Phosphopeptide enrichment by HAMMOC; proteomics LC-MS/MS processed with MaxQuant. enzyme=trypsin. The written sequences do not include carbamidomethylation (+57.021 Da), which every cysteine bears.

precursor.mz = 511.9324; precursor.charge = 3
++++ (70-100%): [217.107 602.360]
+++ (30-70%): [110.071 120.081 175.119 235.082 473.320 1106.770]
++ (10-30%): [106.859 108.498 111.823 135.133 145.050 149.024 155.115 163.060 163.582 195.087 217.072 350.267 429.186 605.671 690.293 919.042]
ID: HGYAFNELELGKR (prob. 0.99)
Elemental formula: C69H104N20O20
Calculated mass: 1532.7736 Da
Error: +1.2 ppm
Precursor neutral mass: 1532.775 Da
Stretches of unproven order: H1-G2, Y3-A4, F5-N6, E7-L8, L10-K12
Fragment annotation:
110.071	imm(H)
120.081	imm(F)
175.119	y_1
195.087	b_2
429.186	b_4
473.320	y_4
602.360	y_5
690.293	b_6